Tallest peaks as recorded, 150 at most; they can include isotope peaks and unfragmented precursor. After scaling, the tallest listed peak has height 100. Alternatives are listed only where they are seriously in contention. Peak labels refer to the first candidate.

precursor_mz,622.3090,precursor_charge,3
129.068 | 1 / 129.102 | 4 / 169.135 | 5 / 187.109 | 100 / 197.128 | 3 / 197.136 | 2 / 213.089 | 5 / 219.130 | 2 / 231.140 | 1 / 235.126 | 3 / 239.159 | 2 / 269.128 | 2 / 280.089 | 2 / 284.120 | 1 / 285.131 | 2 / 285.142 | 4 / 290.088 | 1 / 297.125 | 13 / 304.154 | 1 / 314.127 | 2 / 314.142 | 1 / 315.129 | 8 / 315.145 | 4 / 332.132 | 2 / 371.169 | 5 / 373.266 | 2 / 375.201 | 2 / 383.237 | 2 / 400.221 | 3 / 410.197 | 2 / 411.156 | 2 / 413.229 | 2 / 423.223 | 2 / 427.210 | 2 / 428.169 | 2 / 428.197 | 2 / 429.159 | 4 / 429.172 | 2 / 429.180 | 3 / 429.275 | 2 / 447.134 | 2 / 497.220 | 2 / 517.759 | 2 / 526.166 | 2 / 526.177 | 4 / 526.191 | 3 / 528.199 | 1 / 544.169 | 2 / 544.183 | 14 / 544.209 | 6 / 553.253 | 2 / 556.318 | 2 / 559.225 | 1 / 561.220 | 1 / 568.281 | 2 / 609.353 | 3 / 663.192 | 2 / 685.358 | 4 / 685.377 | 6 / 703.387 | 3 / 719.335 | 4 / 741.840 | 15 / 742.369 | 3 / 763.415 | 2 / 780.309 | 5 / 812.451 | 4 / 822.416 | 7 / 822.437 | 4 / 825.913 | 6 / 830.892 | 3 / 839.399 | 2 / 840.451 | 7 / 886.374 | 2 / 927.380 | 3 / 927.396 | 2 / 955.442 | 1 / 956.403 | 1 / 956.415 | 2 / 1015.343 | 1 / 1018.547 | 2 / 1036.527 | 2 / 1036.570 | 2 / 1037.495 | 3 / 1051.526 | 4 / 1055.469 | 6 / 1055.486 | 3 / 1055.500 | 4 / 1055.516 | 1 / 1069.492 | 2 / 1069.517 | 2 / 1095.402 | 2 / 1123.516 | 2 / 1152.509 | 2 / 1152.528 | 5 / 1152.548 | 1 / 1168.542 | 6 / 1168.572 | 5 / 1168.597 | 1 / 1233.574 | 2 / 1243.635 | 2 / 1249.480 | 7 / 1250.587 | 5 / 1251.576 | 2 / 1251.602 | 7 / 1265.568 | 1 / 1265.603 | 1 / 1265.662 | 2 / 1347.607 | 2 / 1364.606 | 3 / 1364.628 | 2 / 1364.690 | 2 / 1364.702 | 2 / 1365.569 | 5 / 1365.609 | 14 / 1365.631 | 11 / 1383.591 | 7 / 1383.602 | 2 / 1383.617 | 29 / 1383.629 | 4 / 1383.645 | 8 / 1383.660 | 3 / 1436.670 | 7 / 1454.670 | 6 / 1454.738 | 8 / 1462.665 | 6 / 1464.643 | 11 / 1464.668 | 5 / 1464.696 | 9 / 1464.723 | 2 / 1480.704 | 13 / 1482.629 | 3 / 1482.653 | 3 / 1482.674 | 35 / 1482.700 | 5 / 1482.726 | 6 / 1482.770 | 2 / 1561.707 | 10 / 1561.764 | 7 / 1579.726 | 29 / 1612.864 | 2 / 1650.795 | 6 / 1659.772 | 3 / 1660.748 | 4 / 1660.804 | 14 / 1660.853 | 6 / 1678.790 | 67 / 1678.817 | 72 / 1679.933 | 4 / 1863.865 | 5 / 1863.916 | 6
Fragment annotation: 169.135 (internal-VP-28) | 187.109 (y(2)) | 197.128 (internal-VP) | 213.089 (internal-PD) | 297.125 (b(3)-18) | 315.129 (b(3)) | 383.237 (y(4)) | 410.197 (b(4)-18) | 413.229 (internal-KFH) | 447.134 (internal-DTDD) | 517.759 (b(9)-18^2) | 556.318 (b(5)) | 568.281 (b(10)-18^2) | 685.358 (b(6)-18) | 703.387 (b(6)) | 741.840 (b(13)^2) | 822.416 (b(7)-18) | 830.892 (b(15)-18^2) | 840.451 (b(7)) | 1250.587 (b(11)-18) | 1365.609 (b(12)-18) | 1383.617 (b(12)) | 1464.668 (b(13)-18) | 1482.674 (b(13)) | 1561.707 (b(14)-18) | 1579.726 (b(14)) | 1660.804 (b(15)-18) | 1660.853 (y(15)-18) | 1678.817 (b(15))
Call: EGQLKFHPDTDDVPVPA
Estimated confidence: 99%
Other possibilities: none
Elemental formula: C83H125N21O28; Calculated monoisotopic mass: 1863.9003 Da; Precursor error: +2.6 ppm; Backbone bonds with an ion: 8 of 16; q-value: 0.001; Taxon: Homo sapiens; Neutral mass: 1863.905 Da; Order not fixed by the main ion series: E1-Q3, L4-K5, P8-D12, P16-A17

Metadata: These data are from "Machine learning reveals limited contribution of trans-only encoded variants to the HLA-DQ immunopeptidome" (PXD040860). The sample material stems from Homo sapiens. Conditions of this sample: run type: fraction series; strain: IHW09084; material: HLA-homozygous B lymphoblastoid cells; medium: RPMI with 15% fetal bovine serum and sodium pyruvate; extract: HLA-DQ-bound peptides (SPVL3 antibody affinity eluate); fraction: RP-HPLC fraction 20. No protease was used to prepare these peptides. Mass spectrometer used: TripleTOF 5600.